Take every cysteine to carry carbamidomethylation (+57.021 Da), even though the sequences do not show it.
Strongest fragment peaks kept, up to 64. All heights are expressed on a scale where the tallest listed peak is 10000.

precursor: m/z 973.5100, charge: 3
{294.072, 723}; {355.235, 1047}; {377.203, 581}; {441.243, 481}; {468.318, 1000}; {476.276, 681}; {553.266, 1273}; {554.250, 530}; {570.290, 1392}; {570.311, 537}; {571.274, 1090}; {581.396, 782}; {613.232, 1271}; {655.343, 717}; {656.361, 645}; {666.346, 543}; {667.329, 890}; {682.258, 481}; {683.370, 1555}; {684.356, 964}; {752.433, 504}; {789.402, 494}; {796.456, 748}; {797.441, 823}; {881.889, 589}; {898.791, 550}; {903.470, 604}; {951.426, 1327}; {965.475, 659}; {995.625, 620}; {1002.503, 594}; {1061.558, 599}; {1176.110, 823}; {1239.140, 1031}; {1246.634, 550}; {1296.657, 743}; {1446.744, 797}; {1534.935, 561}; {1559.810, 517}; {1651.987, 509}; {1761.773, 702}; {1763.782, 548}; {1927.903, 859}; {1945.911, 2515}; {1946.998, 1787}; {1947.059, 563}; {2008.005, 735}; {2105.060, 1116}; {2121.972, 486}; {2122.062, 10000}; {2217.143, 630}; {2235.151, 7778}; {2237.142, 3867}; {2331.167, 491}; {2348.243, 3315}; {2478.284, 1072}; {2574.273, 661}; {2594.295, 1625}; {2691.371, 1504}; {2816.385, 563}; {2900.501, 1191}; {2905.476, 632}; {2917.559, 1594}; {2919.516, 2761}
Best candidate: LNVN(deam)ELIN(deam)GNYLISLDLDNGQKVTEK (weak) / LNVN(deam)ELINGN(deam)YLISLDLDNGQKVTEK (very weak) / LN(deam)VNELIN(deam)GNYLISLDLDNGQKVTEK (very weak)
Measured neutral mass: 2917.508 Da
Explained peaks (best match): 377.203 y3 | 476.276 y4 | 1246.634 y11 | 1446.744 y13 | 2122.062 y19 | 2235.151 y20 | 2348.243 y21 | 1239.140 y22^2+ | 1296.657 y23^2+ | 2691.371 y24 | 571.274 b5 | 684.356 b6 | 797.441 b7 | 1559.810 b14 | 2105.060 y19-17 | 2217.143 y20-18 | 2574.273 y23-18 | 553.266 b5-18 | 554.250 b5-17 | 666.346 b6-18 | 667.329 b6-17 | 656.361 a6

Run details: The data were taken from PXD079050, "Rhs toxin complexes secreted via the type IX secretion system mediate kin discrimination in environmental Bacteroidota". Derived from Chryseobacterium nematophagum. Recorded for this sample: material: culture supernatant (secreted proteins); genotype: wild type; time: overnight culture; extract: TCA precipitation. The digesting enzyme was trypsin. MS instrument: timsTOF HT.